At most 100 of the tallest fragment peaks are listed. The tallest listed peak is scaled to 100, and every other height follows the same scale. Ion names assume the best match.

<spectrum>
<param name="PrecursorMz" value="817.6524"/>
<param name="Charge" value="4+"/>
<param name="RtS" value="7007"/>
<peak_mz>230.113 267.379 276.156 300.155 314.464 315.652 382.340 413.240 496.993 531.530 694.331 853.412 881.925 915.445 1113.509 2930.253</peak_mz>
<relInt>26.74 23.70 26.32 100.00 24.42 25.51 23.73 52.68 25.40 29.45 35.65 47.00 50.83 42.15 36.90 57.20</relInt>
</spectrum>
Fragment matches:
276.156: y2
694.331: y6
853.412: y15++
881.925: y16++
300.155: b3
413.240: b4
230.113: QT internal
Peptide: LGELLDALKQTYC[Carbamidomethyl]GPIGAEYMHITSTEEK (toss-up, 60%)

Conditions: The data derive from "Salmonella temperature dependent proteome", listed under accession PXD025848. The biological source of the sample is Salmonella enterica subsp. enterica serovar Typhimurium str. 14028S. The sample: strain: 14028s (NCTC 12023); genotype: wild type; material: whole cell lysate; treatment: growth temperature 20 °C; medium: LB medium. Digestion was done with trypsin. What were the spectra measured on? Q Exactive.